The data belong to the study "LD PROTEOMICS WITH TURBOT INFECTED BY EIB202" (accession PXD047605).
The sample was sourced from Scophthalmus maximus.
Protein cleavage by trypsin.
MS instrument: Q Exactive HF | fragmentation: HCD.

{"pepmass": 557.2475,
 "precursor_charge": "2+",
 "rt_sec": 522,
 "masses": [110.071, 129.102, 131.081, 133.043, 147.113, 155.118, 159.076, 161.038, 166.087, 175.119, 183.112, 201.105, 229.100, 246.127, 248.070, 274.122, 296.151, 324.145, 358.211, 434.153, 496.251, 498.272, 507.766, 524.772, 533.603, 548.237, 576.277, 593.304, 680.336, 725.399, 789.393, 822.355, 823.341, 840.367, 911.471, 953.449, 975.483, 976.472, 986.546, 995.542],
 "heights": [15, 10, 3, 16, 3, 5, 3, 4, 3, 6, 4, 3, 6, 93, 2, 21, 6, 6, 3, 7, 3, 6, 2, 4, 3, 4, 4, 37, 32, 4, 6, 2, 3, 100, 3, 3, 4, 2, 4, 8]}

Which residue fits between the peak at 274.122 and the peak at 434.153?
The distance between the peaks is 160.031, which fits the residue mass of cysteine (C) with carbamidomethylation, 160.031.

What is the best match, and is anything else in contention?
C(cam)IC(cam)SPGYTR, probability 0.99

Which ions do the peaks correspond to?
y1 = 175.119; y4 = 496.251; y5 = 593.304; y6 = 680.336; y7 = 840.367; y8 = 953.449; b2 = 274.122; b3 = 434.153; y5-NH3 = 576.277; y7-H2O = 822.355; y7-NH3 = 823.341; a1 = 133.043; a2 = 246.127; precursor-H2O++ = 548.237; C(cam)S internal = 248.070

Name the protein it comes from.
Fibrillin-1 (SMAX5B_012734, A0A2U9BBN6), residues 2315 to 2323; it is shared, with other genes numbering 1.

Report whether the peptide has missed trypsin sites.
Missed cleavages: none.

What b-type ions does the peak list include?
b2 and b3.